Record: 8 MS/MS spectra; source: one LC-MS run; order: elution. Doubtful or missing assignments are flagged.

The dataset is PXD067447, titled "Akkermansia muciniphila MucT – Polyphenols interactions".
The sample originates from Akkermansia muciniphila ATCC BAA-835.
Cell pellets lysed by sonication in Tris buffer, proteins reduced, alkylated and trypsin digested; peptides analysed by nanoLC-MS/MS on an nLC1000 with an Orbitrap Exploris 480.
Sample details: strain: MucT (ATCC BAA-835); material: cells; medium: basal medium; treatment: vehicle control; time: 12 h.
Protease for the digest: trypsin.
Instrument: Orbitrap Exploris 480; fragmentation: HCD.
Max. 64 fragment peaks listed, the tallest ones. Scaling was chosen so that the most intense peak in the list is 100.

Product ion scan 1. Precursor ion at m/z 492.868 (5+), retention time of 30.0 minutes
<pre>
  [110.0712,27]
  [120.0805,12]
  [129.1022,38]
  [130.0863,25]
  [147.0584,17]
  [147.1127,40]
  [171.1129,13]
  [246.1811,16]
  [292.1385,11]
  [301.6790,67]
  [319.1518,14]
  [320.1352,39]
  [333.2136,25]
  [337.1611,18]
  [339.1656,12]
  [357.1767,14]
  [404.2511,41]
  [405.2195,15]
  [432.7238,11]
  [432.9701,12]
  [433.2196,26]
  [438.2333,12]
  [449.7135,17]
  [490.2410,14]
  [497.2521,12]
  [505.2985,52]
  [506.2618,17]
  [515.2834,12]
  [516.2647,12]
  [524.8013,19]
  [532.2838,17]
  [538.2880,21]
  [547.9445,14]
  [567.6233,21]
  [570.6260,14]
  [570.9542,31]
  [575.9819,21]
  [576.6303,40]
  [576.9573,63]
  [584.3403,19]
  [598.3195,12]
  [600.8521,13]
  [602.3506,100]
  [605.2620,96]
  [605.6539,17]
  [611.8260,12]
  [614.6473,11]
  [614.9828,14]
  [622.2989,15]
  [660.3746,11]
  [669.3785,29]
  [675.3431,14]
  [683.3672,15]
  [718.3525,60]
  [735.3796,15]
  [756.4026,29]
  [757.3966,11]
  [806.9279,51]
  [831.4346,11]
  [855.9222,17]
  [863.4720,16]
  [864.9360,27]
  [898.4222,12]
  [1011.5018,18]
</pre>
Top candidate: QAHIGDIITC[Propionamide]HIRESIPTASVK, probability 75%; other, probability 25%
Explained peaks:
- 110.0712: imm(H)
- 129.1022: y1-H2O
- 130.0863: y1-NH3
- 147.1127: y1
- 171.1129: int IG
- 246.1811: y2
- 301.6790: y6++
- 319.1518: b3-H2O
- 320.1352: b3-NH3
- 333.2136: y3
- 337.1611: b3
- 357.1767: int PTAS
- 404.2511: y4
- 433.2196: b4-NH3
- 490.2410: b5-NH3
- 505.2985: y5
- 538.2880: y14+++
- 575.9819: y15+++
- 584.3403: y6-H2O
- 600.8521: y11++
- 602.3506: y6
- 605.2620: b6-NH3
- 622.2989: b6
- 660.3746: y12-H2O++
- 669.3785: y12++
- 718.3525: b7-NH3
- 735.3796: b7
- 756.4026: y13++
- 806.9279: y14++
- 831.4346: b8-NH3
- 863.4720: y15++
- 864.9360: b15-NH3++

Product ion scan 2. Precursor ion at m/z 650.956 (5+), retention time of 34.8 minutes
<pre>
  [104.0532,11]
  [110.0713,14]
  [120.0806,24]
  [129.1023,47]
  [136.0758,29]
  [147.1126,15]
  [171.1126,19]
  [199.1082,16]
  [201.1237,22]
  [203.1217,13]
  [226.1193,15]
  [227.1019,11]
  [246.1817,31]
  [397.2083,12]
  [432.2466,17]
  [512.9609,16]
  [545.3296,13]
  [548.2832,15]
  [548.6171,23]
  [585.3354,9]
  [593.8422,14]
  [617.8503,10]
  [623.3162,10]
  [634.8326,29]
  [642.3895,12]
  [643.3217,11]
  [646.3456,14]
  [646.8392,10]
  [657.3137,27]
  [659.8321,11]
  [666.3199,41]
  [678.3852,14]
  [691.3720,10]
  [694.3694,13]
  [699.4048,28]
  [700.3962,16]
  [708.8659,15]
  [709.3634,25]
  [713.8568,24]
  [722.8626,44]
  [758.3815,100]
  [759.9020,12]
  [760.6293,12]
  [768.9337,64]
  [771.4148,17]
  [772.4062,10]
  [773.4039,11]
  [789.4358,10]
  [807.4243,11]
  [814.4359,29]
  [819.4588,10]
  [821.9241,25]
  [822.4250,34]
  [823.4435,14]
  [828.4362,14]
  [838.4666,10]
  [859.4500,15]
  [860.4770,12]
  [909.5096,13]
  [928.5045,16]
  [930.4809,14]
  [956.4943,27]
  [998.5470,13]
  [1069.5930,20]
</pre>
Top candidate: MVGHYWLRNSSLAPTPELKAAIDGPLADVK picked at isotope +1, probability 70%; M[Oxidation]VGHYWLRNSALAPTPELKAAIDGPLADVK picked at isotope +1, probability 20%
More than one sequence is compatible with the scan.
Explained peaks for the leading candidate:
- 104.0532: imm(M)
- 110.0713: imm(H)
- 129.1023: y1-H2O
- 136.0758: imm(Y)
- 147.1126: y1
- 171.1126: int PT-CO
- 199.1082: int PT
- 201.1237: int SL
- 203.1217: a2
- 227.1019: int PE
- 246.1817: y2
- 397.2083: int PLAD
- 432.2466: y4
- 512.9609: y15+++
- 545.3296: y5
- 642.3895: y6
- 657.3137: b11-H2O++
- 666.3199: b11++
- 699.4048: y7
- 713.8568: b12-H2O++
- 722.8626: b12++
- 758.3815: b13++
- 768.9337: y15++
- 814.4359: y8
- 819.4588: y16++
- 909.5096: y9-H2O
- 998.5470: y10
- 1069.5930: y11

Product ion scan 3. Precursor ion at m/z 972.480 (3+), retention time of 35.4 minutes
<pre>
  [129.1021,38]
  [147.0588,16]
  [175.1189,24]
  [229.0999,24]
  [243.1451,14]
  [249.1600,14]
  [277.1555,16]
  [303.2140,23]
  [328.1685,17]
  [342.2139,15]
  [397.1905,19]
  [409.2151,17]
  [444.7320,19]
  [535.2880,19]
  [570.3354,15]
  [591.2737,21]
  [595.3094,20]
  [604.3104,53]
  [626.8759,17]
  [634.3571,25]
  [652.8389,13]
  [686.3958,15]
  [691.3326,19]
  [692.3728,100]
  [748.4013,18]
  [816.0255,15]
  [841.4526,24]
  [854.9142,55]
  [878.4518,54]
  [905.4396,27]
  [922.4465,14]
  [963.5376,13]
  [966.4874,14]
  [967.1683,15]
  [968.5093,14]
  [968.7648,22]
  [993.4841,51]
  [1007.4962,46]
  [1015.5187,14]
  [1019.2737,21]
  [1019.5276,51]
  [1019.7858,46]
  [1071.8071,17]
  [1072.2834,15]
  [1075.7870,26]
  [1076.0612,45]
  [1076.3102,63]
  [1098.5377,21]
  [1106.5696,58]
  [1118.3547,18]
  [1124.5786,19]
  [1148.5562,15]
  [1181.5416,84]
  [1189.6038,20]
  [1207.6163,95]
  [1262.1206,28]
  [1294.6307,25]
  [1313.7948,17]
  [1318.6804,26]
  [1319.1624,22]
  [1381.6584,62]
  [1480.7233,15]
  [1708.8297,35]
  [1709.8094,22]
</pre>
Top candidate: no confident match

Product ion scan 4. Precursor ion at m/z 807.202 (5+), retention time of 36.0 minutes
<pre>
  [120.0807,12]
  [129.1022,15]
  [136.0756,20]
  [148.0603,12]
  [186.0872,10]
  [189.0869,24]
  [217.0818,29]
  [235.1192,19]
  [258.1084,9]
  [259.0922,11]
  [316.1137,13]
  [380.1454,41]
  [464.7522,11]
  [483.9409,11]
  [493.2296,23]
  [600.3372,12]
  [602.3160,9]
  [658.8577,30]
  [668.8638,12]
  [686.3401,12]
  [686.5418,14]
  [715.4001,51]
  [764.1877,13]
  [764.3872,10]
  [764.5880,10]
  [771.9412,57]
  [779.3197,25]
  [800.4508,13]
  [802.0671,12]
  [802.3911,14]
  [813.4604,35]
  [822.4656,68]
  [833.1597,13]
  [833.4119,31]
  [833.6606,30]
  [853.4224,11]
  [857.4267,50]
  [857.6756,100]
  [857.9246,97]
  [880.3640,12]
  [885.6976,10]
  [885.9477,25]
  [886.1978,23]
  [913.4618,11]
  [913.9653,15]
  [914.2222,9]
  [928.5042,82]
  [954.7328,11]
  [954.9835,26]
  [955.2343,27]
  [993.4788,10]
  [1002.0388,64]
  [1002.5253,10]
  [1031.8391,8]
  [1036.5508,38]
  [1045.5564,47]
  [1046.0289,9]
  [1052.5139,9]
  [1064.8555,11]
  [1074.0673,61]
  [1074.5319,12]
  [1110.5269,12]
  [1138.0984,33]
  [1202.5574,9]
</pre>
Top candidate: SEYILPHVDGYLKLGQDYDC[Propionamide]SDIHLAVNSRPTWR, probability 35%; other, probability 65%
Explained peaks:
- 136.0756: imm(Y)
- 189.0869: a2
- 217.0818: b2
- 380.1454: b3
- 483.9409: y12+++
- 493.2296: b4
- 600.3372: y10++
- 668.8638: y11++
- 715.4001: y5
- 913.4618: y15++
- 913.9653: y15++ M+1
- 1031.8391: y26+++
- 1052.5139: y17++
- 1064.8555: y27+++
- 1202.5574: y20++

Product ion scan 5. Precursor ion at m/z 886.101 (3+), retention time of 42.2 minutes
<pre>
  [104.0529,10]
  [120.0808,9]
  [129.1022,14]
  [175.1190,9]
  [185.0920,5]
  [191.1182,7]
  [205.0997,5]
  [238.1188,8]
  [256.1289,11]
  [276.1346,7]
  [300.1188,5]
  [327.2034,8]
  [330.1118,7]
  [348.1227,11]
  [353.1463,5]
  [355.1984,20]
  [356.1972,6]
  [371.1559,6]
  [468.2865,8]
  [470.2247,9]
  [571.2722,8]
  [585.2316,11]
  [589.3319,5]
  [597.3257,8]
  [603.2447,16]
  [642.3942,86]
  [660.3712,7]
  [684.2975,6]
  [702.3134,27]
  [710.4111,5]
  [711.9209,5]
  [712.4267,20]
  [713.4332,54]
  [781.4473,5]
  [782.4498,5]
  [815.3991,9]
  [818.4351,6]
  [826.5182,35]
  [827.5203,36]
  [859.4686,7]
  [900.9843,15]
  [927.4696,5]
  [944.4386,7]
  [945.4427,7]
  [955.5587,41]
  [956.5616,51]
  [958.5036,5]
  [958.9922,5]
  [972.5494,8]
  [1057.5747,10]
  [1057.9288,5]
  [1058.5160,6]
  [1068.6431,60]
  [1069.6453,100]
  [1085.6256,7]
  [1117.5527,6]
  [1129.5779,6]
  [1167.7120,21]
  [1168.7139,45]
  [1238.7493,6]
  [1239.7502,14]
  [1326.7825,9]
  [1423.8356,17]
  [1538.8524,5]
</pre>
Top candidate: AFGFGSC[Propionamide]DPMEGSTIIINAEKLER, probability 40%; other, probability 60%
Explained peaks:
- 104.0529: imm(M)
- 120.0808: imm(F)
- 175.1190: y1
- 191.1182: a2
- 276.1346: b3
- 859.4686: y7
- 900.9843: y16++
- 958.5036: y17++
- 972.5494: y8
- 1085.6256: y9
- 1117.5527: y20++

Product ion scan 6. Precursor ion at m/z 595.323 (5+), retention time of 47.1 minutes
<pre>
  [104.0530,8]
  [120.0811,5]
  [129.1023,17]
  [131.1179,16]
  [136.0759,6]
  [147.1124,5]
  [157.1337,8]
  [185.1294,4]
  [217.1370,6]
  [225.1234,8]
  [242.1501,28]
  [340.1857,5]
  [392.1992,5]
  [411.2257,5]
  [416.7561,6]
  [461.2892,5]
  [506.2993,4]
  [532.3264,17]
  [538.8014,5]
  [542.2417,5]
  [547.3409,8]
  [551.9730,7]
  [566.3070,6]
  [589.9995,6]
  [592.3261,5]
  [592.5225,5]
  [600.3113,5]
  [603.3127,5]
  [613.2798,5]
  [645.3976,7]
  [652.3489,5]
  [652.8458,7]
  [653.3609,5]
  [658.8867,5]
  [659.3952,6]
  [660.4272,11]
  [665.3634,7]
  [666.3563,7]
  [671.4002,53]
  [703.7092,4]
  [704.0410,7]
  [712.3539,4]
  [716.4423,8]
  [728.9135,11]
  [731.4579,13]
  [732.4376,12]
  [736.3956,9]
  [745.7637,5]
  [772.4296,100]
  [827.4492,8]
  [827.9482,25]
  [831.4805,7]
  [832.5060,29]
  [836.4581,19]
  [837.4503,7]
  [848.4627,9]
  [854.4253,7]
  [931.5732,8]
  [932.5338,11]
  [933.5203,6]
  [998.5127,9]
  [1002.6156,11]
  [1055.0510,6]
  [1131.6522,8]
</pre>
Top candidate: QAGKPTVAILD[Dehydrated]NAYM[Oxidation]KDLLTDALAWKK, probability 15%; QAGKPTVAILDNAYM[Oxidation]KD[Dehydrated]LLTDALAWKK, probability 10%; QAGKPTVAILDNAYM[Oxidation]KDLLT[Dehydrated]DALAWKK, probability 5%; other, probability 70%
The fragments leave the site open.
Explained peaks for the leading candidate:
- 104.0530: imm(M)
- 129.1023: y1-H2O
- 136.0759: imm(Y)
- 147.1124: y1
- 461.2892: y3
- 532.3264: y4
- 538.8014: b11++
- 645.3976: y5
- 665.3634: b7-NH3
- 716.4423: y6
- 736.3956: b8-NH3
- 831.4805: y7
- 932.5338: y8

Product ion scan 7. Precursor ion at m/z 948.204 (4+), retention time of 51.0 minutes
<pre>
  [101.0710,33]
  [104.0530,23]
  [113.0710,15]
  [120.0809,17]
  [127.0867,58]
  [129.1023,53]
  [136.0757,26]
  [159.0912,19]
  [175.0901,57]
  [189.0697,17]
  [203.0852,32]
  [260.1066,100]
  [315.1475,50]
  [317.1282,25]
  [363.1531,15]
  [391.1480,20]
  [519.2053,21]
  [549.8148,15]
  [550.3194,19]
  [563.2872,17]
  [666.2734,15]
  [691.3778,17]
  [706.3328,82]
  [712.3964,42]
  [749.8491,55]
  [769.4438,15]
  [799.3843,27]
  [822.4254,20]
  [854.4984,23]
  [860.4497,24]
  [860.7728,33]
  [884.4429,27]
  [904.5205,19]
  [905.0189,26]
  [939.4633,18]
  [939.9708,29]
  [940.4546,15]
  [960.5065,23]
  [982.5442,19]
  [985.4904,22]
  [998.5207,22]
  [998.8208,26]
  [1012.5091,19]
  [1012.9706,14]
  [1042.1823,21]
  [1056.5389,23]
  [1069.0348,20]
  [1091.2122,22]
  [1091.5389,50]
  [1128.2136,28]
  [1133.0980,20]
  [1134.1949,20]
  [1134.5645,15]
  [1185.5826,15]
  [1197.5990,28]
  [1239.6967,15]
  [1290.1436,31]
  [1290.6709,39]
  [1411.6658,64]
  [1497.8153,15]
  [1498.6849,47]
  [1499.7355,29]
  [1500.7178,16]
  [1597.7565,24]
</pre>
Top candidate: AMGMQFMDDAIWQKLQQGIVSPEEAYMKC[Propionamide]IEK, probability 70%; other, probability 30%
Explained peaks:
- 101.0710: imm(Q)
- 104.0530: imm(M)
- 120.0809: imm(F)
- 129.1023: y1-H2O
- 136.0757: imm(Y)
- 159.0912: imm(W)
- 175.0901: a2
- 189.0697: int MG
- 203.0852: b2
- 260.1066: b3
- 315.1475: int WQ
- 317.1282: int GMQ
- 363.1531: a4
- 391.1480: b4
- 519.2053: b5
- 563.2872: y4
- 666.2734: b6
- 691.3778: y5
- 706.3328: y11++
- 749.8491: y12++
- 799.3843: y13++
- 822.4254: y6
- 860.4497: y21+++
- 884.4429: y15++
- 939.4633: y16-H2O++
- 939.9708: y16-NH3++
- 985.4904: y7
- 1012.5091: y17++
- 1042.1823: y26+++
- 1056.5389: y8
- 1069.0348: y18++
- 1091.2122: y27+++
- 1091.5389: y27+++ M+1
- 1133.0980: y19++
- 1185.5826: y9
- 1290.1436: y21++
- 1411.6658: y11
- 1498.6849: y12
- 1597.7565: y13

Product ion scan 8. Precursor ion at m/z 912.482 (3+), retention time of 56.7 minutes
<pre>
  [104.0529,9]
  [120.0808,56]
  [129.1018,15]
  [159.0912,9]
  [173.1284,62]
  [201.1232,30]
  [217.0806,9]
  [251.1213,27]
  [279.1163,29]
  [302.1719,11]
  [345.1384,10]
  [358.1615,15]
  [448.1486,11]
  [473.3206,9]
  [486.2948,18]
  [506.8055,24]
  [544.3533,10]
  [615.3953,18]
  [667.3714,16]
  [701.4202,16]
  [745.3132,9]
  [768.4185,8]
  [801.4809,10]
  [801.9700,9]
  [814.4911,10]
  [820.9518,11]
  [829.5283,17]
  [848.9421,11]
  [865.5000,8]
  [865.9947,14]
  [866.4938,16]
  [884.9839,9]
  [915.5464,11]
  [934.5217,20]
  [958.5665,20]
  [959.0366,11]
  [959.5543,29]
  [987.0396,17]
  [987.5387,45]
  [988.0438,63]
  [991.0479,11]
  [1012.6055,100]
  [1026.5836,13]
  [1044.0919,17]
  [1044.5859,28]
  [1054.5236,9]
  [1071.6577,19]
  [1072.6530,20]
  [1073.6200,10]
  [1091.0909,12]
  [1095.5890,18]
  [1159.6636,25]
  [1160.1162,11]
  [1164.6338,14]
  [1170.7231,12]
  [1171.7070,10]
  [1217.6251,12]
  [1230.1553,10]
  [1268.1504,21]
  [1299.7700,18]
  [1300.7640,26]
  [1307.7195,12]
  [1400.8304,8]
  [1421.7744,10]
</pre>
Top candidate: AESVC[Propionamide]TTPVIIEDFFPTILEIAGAK, probability 35%; other, probability 65%
Explained peaks:
- 120.0808: imm(F)
- 129.1018: y1-H2O
- 201.1232: y2-NH3
- 358.1615: int IED
- 506.8055: y10++
- 701.4202: y7
- 745.3132: b7-H2O
- 814.4911: y8
- 915.5464: y9
- 987.0396: y18++
- 1012.6055: y10
- 1054.5236: b10-H2O
- 1159.6636: y11
- 1268.1504: y23++
- 1421.7744: y13